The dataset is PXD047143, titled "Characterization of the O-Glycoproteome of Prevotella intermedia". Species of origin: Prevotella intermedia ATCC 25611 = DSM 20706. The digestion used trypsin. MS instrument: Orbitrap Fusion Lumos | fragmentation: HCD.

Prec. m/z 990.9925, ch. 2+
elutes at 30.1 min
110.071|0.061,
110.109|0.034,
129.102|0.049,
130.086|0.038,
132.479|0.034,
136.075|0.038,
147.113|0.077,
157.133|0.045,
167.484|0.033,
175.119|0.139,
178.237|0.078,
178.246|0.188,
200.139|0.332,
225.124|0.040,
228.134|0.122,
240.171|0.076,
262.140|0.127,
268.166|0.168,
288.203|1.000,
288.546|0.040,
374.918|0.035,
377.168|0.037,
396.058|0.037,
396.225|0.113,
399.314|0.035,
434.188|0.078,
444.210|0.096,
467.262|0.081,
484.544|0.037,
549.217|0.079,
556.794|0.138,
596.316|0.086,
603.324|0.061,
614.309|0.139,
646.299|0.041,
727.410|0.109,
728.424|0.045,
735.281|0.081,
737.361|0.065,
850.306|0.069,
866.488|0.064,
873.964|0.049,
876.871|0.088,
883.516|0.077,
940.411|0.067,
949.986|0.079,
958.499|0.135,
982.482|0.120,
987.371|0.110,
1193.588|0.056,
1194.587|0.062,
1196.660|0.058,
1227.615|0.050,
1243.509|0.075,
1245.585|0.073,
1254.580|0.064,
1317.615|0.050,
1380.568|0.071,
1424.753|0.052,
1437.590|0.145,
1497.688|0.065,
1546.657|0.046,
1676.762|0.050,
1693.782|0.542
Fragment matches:
175.119	y1
288.203	y2
727.410	y6
883.516	y7
556.794	y9^2+
1227.615	y10
614.309	y10^2+
268.166	b2
396.225	b3
467.262	b4
1254.580	b11
1693.782	b15
866.488	y7-NH3
1497.688	y13-NH3
1676.762	b15-NH3
240.171	a2
982.482	precursor-NH3^2+
200.139	int IN-CO
228.134	int IN
First choice: [Delta:H(2)C(2)]-IQQAATDDNDRPINDIR
Posterior probability: 90%
Mods: an acetaldehyde adduct on the N-terminus; Error: +2.2 ppm; Share of listed intensity explained: 54%; Bonds covered: 9 of 16; Observed mass: 1979.970 Da